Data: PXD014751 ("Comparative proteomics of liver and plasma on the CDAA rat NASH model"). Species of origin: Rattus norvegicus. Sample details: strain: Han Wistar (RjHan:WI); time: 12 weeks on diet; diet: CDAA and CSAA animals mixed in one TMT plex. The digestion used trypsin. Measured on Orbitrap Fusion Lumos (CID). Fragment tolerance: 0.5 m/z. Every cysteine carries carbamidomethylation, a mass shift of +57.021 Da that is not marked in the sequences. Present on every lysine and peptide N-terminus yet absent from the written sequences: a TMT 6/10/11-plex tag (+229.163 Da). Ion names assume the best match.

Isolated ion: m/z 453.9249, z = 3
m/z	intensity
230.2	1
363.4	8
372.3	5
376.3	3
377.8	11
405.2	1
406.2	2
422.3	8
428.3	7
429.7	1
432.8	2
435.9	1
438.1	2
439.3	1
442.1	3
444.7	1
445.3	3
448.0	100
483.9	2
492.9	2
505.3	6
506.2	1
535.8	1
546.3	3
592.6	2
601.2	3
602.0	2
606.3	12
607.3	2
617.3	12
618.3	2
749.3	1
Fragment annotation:
y2 +EK: 505.3
y3 +T: 606.3
y4²⁺ +H: 372.3
b4: 546.3
b5 +A: 617.3
b6²⁺ +H: 377.8
b7²⁺ +T: 428.3
y4-H2O²⁺: 363.4
p-H2O³⁺: 448.0
y2+i: 506.2
y3+i: 607.3
b5+i: 618.3
Shortlist:
1) SSAAAHTEK: 0.98
Modified residues: only the fixed ones
Chemical formula: C52[13C]8H100N14[15N]2O19
Calculated monoisotopic mass: 1358.7560 Da
Explained intensity: 81%
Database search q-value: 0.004
Taxon: Rattus norvegicus
Precursor neutral mass: 1358.753 Da
Termini: one end was not made by the enzyme
Residues whose order the peaks leave open: S1-A4, E8-K9